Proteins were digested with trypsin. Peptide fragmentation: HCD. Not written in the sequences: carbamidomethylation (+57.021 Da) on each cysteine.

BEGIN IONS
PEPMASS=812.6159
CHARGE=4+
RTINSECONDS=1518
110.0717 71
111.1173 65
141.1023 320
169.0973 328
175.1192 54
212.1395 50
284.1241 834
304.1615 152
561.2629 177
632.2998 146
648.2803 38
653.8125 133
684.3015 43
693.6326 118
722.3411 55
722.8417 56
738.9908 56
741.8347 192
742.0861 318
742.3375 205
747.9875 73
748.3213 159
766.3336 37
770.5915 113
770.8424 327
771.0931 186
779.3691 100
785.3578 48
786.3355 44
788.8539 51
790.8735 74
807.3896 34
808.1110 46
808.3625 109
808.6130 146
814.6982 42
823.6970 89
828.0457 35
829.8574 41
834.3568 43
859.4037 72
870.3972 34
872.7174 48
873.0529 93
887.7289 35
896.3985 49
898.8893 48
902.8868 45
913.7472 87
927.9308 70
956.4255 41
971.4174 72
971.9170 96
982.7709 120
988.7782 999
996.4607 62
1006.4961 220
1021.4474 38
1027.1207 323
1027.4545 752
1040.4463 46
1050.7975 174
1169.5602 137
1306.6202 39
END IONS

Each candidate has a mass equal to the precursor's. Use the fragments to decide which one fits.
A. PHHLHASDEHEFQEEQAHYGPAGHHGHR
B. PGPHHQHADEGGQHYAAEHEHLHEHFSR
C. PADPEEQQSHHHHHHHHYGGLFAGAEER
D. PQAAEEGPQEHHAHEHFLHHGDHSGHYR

Answer: C
How many b and y ions does each candidate match? 2 for A, 2 for B, 29 for C and 2 for D.

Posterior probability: 99%
Fragment annotation:
110.07 imm(H)
141.10 a2
169.10 b2
175.12 y1
284.12 b3
304.16 y2
561.26 y5
632.30 y6
653.81 y12^2
693.63 b17^3
722.34 y13^2
722.84 y13^2 isotope
741.83 y25^4
742.09 y25^4 isotope
742.34 y25^4 2nd isotope
747.99 b18^3
748.32 b18^3 isotope
770.59 y26^4
770.84 y26^4 isotope
771.09 y26^4 2nd isotope
779.37 y7
790.87 y14^2
808.11 parent-H2O^4
808.36 parent-NH3^4
808.61 parent-NH3^4 isotope
823.70 b21^3
834.36 b14^2
859.40 y15^2
870.40 y22^3
872.72 b22^3
873.05 b22^3 isotope
896.40 b23^3
902.89 b15^2
927.93 y16^2
956.43 y24^3
971.42 b16^2
971.92 b16^2 isotope
988.78 y25^3
996.46 y17^2
1006.50 y10
1027.12 y26^3
1027.45 y26^3 isotope
1050.80 y27^3
1169.56 y11
1306.62 y12